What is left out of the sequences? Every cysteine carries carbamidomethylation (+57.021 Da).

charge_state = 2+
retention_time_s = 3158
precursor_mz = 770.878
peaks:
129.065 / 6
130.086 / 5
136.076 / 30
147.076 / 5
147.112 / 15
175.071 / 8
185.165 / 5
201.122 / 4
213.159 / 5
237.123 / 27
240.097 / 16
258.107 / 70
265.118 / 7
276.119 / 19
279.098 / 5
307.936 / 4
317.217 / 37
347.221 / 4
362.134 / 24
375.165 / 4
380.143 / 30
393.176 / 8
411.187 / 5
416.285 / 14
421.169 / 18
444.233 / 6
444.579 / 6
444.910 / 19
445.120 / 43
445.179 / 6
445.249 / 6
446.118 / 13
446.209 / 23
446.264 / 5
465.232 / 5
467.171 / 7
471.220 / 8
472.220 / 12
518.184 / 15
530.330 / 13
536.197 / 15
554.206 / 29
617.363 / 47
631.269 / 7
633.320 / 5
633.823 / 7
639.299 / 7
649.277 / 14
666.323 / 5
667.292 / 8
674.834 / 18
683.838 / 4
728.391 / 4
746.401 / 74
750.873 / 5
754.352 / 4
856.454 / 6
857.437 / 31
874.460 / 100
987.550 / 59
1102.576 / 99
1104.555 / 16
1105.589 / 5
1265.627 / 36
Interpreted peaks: 147.112 -> y1 +K | 317.217 -> y3 +GL | 416.285 -> y4 +V | 530.330 -> y5 +N | 617.363 -> y6 +S | 746.401 -> y7 +E | 874.460 -> y8 +Q | 987.550 -> y9 +L | 1102.576 -> y10 +D | 1265.627 -> y11 +Y | 633.320 -> y11++ | 683.838 -> y12++ +T | 175.071 -> b2 +SS | 276.119 -> b3 +T | 554.206 -> b5 +YD | 667.292 -> b6 +L | 130.086 -> y1-NH3 | 728.391 -> y7-H2O | 856.454 -> y8-H2O | 857.437 -> y8-NH3 | 674.834 -> y12-H2O++ | 258.107 -> b3-H2O | 421.169 -> b4-H2O | 536.197 -> b5-H2O | 649.277 -> b6-H2O | 147.076 -> a2 | 639.299 -> a6 | 237.123 -> internal-TY-CO | 265.118 -> internal-TY | 279.098 -> internal-YD | 362.134 -> internal-TYD-H2O | 380.143 -> internal-TYD | 136.076 -> immonium Y
Proposed peptides:
1. SSTYDLQESNVGLK	0.99
PTMs: none
Formula: C65H105N17O26
Calculated monoisotopic mass: 1539.7417 Da
From protein: Septin (Septin6, A0A8I6AA08)
Residues: 83-96

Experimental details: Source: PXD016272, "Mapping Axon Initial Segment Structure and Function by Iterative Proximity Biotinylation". Biological source: Rattus norvegicus. Sample details: strain: Sprague-Dawley; material: primary hippocampal neurons; extract: streptavidin pull-down of biotinylated proteins. The proteins were cleaved with trypsin. MS2 fragmentation method: HCD.